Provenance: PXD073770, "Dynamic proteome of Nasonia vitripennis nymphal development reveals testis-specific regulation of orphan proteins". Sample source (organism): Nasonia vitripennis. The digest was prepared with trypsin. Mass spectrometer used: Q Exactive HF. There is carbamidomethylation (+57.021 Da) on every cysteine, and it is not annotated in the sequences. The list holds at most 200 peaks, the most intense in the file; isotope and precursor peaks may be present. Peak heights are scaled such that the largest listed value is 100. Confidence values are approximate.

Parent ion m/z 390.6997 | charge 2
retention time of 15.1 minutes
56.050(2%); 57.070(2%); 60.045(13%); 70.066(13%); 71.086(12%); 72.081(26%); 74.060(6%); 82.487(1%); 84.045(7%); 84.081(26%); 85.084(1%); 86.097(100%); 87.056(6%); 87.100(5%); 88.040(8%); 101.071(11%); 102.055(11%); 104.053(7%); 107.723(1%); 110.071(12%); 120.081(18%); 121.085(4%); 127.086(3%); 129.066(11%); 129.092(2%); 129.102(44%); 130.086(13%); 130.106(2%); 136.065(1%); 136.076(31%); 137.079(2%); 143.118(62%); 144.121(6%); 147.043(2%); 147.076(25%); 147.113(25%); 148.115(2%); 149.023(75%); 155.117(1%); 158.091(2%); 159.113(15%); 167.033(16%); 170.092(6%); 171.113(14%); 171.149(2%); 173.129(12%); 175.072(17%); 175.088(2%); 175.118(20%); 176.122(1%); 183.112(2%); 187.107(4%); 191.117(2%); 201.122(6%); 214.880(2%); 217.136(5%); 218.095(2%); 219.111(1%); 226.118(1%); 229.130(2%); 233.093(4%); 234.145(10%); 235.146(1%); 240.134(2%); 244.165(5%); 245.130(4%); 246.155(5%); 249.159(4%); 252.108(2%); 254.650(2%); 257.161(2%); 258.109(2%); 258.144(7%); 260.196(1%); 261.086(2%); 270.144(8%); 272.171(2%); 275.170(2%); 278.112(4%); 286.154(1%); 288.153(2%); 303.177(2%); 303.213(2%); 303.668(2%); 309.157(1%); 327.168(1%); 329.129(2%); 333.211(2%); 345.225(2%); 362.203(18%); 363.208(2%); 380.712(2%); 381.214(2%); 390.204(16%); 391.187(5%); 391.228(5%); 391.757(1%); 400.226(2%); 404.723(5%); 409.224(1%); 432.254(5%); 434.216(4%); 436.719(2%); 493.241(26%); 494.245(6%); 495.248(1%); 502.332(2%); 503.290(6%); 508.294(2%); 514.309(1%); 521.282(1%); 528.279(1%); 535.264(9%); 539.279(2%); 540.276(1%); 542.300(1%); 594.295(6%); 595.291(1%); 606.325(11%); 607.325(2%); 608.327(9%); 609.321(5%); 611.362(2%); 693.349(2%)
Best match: SSIMSQK
Estimated confidence: 0.99
Runners-up: none
PTMs: none; Chemical formula: C31H57N9O12S; Calculated monoisotopic mass: 779.3847 Da; Precursor mass error: +0.1 ppm; Intensity explained: 39%; Backbone bonds with an ion: 6 of 6; Residues whose order the peaks leave open: none
Identified fragments: 147.11 -> y1 | 275.17 -> y2 | 362.20 -> y3 | 493.24 -> y4 | 606.33 -> y5 | 303.67 -> y5^2 | 693.35 -> y6 | 175.07 -> b2 | 288.15 -> b3 | 129.10 -> y1-H2O | 130.09 -> y1-NH3 | 257.16 -> y2-H2O | 258.14 -> y2-NH3 | 270.14 -> b3-H2O | 60.05 -> a1 | 147.08 -> a2 | 84.05 -> immonium Q-NH3 | 84.08 -> immonium K-NH3 | 86.10 -> immonium L/I | 101.07 -> immonium Q | 104.05 -> immonium M | 85.08 -> immonium K-NH3 isotope | 87.10 -> immonium L/I isotope | 130.11 -> y1-H2O isotope | 148.12 -> y1 isotope | 363.21 -> y3 isotope | 494.25 -> y4 isotope | 495.25 -> y4 2nd isotope | 607.33 -> y5 isotope